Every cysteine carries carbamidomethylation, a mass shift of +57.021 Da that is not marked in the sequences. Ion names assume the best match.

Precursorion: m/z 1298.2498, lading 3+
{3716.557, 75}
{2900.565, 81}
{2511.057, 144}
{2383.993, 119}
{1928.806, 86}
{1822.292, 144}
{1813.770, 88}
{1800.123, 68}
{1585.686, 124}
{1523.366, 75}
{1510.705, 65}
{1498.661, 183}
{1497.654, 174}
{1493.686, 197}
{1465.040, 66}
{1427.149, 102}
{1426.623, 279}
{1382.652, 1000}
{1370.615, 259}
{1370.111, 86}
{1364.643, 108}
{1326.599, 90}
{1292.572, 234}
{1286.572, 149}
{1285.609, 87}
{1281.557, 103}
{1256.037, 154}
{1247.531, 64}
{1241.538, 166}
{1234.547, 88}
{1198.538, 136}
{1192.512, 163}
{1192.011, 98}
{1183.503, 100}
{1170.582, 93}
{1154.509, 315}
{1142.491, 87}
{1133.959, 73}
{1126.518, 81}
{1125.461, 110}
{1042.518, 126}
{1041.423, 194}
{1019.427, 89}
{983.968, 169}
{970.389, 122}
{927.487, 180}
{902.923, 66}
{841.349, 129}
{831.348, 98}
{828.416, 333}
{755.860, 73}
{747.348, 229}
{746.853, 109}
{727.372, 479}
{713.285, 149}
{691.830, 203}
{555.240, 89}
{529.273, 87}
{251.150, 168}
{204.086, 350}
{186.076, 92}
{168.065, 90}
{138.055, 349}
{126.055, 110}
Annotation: y13 = 1382.652; y7 = 727.372; y8 = 828.416; b9 = 1154.509; b12 = 1426.623; y27++ M+1 = 1370.615; precursor-NH3+++ = 1292.572; y14-NH3++ = 747.348; y13++ = 691.830; y14-NH3 = 1493.686; b8 = 1041.423; b13 M+1 = 1498.661; y9 = 927.487; b13 = 1497.654; b2 = 251.150; b10 = 1241.538; b22++ M+1 = 1192.512; b23++ = 1256.037; b5 = 713.285; b23 = 2511.057; y23++ = 1198.538; b6 = 841.349; y10 = 1042.518; b7 = 970.389; y14-H2O++ = 746.853; y13-H2O = 1364.643; b22-NH3++ = 1183.503; b22++ = 1192.011; y11 = 1170.582; y26++ = 1326.599; int PDQDV = 555.240; y12 = 1285.609; b21++ = 1142.491; y5 = 529.273; y27++ = 1370.111; y21++ = 1126.518; b21-NH3++ = 1133.959; y14++ = 755.860; y14 = 1510.705; b23-NH3++ = 1247.531
Best hit: LHEW[Dioxidation]DQEALSGQASGGNDNNQVQPDQDVTPTSGTHK
Conf.: very likely
Other contenders: none
Modifications: dioxidation on W4
Formula: C159H242N50O65
Calculated mass: 3891.7168 Da
Mass error: +2.8 ppm
Matched intensity: 71%
Bond coverage: 20 of 35
Observed mass: 3891.728 Da
Stretches of unproven order: L1-H2, E3-D5, G11-Q12, S14-G15, G16-Q21, P30-T31, S32-K36

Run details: The sample: organism: Lactiplantibacillus plantarum; strain: PCM 2675; material: extracellular vesicles; medium: MRS agar. The protease here was trypsin. What were the spectra measured on? Q Exactive HF.